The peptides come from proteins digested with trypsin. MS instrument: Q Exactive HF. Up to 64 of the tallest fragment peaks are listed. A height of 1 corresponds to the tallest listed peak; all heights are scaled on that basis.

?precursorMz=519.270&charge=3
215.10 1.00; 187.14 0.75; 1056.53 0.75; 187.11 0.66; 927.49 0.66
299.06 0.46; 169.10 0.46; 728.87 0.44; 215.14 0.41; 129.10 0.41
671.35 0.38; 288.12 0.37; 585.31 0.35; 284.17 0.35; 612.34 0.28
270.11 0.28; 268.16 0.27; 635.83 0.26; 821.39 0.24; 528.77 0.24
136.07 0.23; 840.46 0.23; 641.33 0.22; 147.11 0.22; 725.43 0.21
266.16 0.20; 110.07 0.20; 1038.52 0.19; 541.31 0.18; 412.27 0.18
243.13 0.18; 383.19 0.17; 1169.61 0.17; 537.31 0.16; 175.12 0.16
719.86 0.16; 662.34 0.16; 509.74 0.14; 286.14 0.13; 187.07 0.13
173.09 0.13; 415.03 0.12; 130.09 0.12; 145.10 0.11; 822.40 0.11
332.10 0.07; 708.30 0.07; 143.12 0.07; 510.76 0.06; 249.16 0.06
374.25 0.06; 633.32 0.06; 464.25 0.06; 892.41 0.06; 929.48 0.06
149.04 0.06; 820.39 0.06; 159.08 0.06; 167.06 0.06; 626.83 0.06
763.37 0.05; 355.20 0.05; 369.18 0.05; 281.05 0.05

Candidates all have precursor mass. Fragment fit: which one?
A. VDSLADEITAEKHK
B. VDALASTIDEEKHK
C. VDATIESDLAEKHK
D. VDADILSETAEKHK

C
Number of matched b and y ions: 8 for A, 9 for B, 18 for C and 11 for D.

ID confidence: very high, 99%
Explained peaks:
147.11: y1
284.17: y2
412.27: y3
541.31: y4
612.34: y5
725.43: y6
840.46: y7
927.49: y8
464.25: y8++
1056.53: y9
528.77: y9++
1169.61: y10
585.31: y10++
635.83: y11++
671.35: y12++
728.87: y13++
215.10: b2
286.14: b3
129.10: y1-H2O
130.09: y1-NH3
266.16: y2-H2O
1038.52: y9-H2O
626.83: y11-H2O++
662.34: y12-H2O++
719.86: y13-H2O++
369.18: b4-H2O
187.11: a2
145.10: internal AT-CO
159.08: internal DA-CO
173.09: internal AT
187.07: internal DA
187.14: internal TI-CO
215.14: internal TI
243.13: internal IE
270.11: internal DAT-H2O
288.12: internal DAT
110.07: immonium H